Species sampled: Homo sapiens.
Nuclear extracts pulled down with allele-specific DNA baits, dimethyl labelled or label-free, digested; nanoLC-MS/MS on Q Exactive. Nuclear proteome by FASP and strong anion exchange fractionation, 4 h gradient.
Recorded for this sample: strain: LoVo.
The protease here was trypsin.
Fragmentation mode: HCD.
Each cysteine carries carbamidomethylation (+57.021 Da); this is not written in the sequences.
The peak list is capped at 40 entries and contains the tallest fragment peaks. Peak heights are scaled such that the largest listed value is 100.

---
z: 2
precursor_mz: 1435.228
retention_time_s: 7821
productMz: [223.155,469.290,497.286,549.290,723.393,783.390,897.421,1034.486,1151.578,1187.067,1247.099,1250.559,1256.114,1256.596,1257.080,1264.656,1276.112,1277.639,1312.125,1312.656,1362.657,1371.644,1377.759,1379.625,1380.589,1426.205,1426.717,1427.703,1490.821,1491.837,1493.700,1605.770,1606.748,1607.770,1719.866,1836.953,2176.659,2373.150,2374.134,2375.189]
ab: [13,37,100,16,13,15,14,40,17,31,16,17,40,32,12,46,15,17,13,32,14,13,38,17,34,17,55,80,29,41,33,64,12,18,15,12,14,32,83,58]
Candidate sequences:
1) FVIHPESNNLIIIETDHNAYTEATK | confident, 99%
Mods: none; Monoisotopic mass: 2868.4294 Da; Protein: Splicing factor 3B subunit 3 (SF3B3, Q15393)
Annotation:
469.290  a4
497.286  b4
549.290  y5
723.393  b6
783.390  y7
897.421  y8
1034.486  y9
1151.578  b10
1187.067  y21^2
1247.099  y22-NH3^2
1250.559  y11
1264.656  b11
1276.112  b22^2
1377.759  b12
1379.625  y12
1426.205  p-H2O^2
1426.717  p-NH3^2
1490.821  b13
1491.837  b13 M+1
1605.770  y14
2373.150  y21
2374.134  y21 M+1